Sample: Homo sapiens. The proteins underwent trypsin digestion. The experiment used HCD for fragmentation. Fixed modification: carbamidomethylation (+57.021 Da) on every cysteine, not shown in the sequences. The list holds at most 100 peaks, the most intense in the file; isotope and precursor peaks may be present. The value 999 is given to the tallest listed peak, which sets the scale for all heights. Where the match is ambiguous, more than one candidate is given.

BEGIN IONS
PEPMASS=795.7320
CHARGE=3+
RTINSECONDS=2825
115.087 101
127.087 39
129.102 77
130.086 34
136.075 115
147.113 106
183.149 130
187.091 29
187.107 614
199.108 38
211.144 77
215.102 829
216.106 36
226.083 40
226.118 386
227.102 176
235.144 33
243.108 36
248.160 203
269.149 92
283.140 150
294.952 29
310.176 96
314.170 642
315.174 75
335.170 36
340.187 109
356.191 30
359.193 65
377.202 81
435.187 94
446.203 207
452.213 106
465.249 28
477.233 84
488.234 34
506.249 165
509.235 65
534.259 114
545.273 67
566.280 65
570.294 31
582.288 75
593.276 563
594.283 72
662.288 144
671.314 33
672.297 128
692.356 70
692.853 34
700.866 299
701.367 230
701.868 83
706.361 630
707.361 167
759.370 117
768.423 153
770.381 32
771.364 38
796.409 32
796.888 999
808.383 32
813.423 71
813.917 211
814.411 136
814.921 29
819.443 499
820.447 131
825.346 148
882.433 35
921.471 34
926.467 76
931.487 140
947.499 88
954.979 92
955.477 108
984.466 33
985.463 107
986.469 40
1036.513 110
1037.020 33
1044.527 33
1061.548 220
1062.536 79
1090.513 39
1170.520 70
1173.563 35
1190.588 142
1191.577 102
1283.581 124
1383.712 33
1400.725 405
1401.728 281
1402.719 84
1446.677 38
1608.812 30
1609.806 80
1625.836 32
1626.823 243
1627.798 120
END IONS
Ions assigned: {"129.102": "y_1-H2O", "130.086": "y_1-NH3", "136.075": "imm(Y)", "147.113": "y_1", "183.149": "int. PL-CO", "187.107": "a_2", "199.108": "int. PQ(deam)-CO", "211.144": "int. PL", "215.102": "b_2", "216.106": "b_2 M+1", "226.118": "int. PQ", "227.102": "int. PQ(deam)", "243.108": "int. NQ", "248.160": "y_2", "283.140": "int. GPQ", "314.170": "b_3", "315.174": "b_3 M+1", "340.187": "int. Q(deam)PL", "356.191": "int. NQL", "359.193": "y_3-H2O", "377.202": "y_3", "446.203": "int. YGPQ", "452.213": "int. PQPQ(deam)", "465.249": "y_8-H2O^2", "477.233": "b_4", "488.234": "y_4-H2O", "506.249": "y_4", "534.259": "b_5", "566.280": "int. PQ(deam)PLE", "582.288": "int. PLENQ", "593.276": "y_5", "594.283": "y_5 M+1", "692.356": "y_12-NH3^2", "692.853": "y_12-NH3^2 M+1", "700.866": "y_12^2", "701.367": "y_12^2 M+1", "701.868": "y_12^2 M+2", "706.361": "y_6", "707.361": "y_6 M+1", "759.370": "b_7", "813.917": "y_14^2", "819.443": "y_7", "820.447": "y_7 M+1", "926.467": "y_16^2", "947.499": "y_8", "954.979": "y_17^2", "955.477": "y_17^2 M+1", "985.463": "b_9", "986.469": "b_9 M+1", "1036.513": "y_18^2", "1037.020": "y_18^2 M+1", "1044.527": "y_9-NH3", "1061.548": "y_9", "1173.563": "y_10-NH3", "1190.588": "y_10", "1400.725": "y_12", "1401.728": "y_12 M+1", "1608.812": "y_14-H2O", "1609.806": "y_14-NH3", "1626.823": "y_14"}
Likeliest peptide: DVVYGPQPQ(deam)PLENQLLSEETK, probability 98%
Modified residues: deamidation on Q9
Chemical formula: C105H165N25O38
Share of listed intensity explained: 73%
Species: Homo sapiens